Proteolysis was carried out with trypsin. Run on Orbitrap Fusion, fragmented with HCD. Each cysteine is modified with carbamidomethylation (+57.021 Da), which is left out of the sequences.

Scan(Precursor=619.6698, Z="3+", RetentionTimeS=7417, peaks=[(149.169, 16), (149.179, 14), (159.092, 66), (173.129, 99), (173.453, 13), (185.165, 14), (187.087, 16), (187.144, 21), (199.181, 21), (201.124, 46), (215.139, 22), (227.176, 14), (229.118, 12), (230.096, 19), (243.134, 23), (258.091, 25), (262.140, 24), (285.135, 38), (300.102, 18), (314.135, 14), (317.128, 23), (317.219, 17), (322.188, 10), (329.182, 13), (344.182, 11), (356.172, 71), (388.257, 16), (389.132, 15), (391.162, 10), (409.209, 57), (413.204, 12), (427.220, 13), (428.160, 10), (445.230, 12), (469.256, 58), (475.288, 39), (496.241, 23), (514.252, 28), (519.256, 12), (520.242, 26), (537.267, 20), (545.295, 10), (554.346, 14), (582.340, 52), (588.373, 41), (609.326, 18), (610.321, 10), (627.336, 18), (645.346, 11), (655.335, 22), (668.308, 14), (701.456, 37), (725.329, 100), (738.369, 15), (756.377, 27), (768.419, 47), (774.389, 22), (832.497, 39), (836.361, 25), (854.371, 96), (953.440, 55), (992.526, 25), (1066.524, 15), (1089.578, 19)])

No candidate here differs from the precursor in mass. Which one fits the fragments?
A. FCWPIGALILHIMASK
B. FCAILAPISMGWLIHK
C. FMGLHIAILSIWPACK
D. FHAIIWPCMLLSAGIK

Result: D, FHAIIWPCMLLSAGIK. The number of matched b and y ions is 0 for A, 0 for B, 1 for C and 14 for D.

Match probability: 0.99
Fragment assignments: y3 at 317.219, y4 at 388.257, y5 at 475.288, y6 at 588.373, y7 at 701.456, y8 at 832.497, y9 at 992.526, y10 at 1089.578, y10++ at 545.295, b2 at 285.135, b3 at 356.172, b4 at 469.256, b5 at 582.340, b6 at 768.419, a5 at 554.346, internal-HAI at 322.188, internal-LSAG at 329.182, internal-PCM at 389.132, Imm-W at 159.092